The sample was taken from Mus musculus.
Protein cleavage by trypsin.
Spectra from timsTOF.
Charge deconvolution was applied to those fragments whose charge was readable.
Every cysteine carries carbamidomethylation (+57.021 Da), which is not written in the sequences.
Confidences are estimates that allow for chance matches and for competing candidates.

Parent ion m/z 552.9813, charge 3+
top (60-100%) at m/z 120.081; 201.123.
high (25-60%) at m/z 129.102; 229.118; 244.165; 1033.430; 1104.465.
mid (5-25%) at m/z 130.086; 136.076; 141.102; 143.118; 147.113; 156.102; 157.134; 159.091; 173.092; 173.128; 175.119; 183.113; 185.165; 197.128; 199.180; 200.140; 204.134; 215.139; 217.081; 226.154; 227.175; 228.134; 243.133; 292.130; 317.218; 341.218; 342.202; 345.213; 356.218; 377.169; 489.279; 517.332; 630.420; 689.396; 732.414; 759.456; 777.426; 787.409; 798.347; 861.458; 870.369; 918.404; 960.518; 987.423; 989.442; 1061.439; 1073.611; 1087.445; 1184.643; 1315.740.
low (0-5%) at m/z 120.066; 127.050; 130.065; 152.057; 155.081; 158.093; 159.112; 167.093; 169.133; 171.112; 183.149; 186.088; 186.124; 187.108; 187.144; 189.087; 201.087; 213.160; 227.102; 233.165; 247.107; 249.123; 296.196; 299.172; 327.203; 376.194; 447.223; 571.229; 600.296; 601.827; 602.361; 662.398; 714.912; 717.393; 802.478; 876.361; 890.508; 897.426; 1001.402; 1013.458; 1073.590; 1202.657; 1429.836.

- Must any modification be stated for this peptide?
  No.

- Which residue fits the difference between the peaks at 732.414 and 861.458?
  The match is glutamate (E): gap 129.044, residue mass 129.043.

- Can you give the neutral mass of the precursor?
  First m/z − 1.00728, then × 3: 1655.922 Da.

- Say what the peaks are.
  147.113 (y1+ +K), 244.165 (y2+ +P), 345.213 (y3+ +T), 732.414 (y6+ +HHL), 861.458 (y7+ +E), 960.518 (y8+ +V), 1073.611 (y9+ +L), 1202.657 (y10+ +E), 601.827 (y10++), 1315.740 (y11+ +L), 714.912 (y12++ +L), 229.118 (b2+ +DI), 342.202 (b3+ +L), 129.102 (y1-H2O+), 130.086 (y1-NH3+), 226.154 (y2-H2O+), 327.203 (y3-H2O+), 1184.643 (y10-H2O+), 201.123 (a2+), 356.218 (LLE internal)

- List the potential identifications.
  * DILLELVEHHLTPK: 0.99

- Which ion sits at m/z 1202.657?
  The peak at m/z 1202.657 is the ion y10+, which here means the last 10 residues (ELVEHHLTPK), charge 1+.

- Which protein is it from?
  Tumor necrosis factor alpha-induced protein 8-like protein 2 (Tnfaip8l2, Q9D8Y7), residues 125 to 138.

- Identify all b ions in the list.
  b2 and b3.